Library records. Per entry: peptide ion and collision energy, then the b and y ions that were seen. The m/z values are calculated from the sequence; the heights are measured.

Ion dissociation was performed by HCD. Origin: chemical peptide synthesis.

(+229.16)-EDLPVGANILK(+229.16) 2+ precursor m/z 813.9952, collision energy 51
840.466=3 = b6
783.445=2 = b5
684.377=5 = b4
587.324=15 = b3
489.360=6 = y2
474.240=100 = b2
376.276=9 = y1
359.213=27 = b1

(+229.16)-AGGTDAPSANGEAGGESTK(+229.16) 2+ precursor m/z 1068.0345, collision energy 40
1834.862=1 = y18
1619.771=1 = y15
1571.714=2 = b16
1504.744=9 = y14
1442.671=2 = b15
1433.707=14 = y13
1385.649=2 = b14
1336.654=4 = y12
1328.628=3 = b13
1257.591=6 = b12
1249.622=5 = y11
1178.585=7 = y10
1128.548=2 = b11
1071.527=6 = b10
1064.542=11 = y9
1007.521=3 = y8
957.484=4 = b9
886.447=7 = b8
878.478=19 = y7
807.441=18 = y6
799.415=3 = b7
750.419=7 = y5
702.362=25 = b6
693.398=4 = y4
631.325=100 = b5
564.355=20 = y3
516.298=7 = b4
477.323=11 = y2
415.250=7 = b3
376.276=19 = y1
358.229=8 = b2
301.207=15 = b1

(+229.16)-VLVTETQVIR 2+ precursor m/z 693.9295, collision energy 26
1212.740=25 = b9
1099.656=31 = b8
1058.620=100 = y9
1000.588=25 = b7
945.536=50 = y8
872.529=12 = b6
846.468=50 = y7
771.481=50 = b5
745.420=12 = y6
642.439=12 = b4
616.378=44 = y5
541.391=44 = b3
442.323=50 = b2
329.239=100 = b1
175.119=50 = y1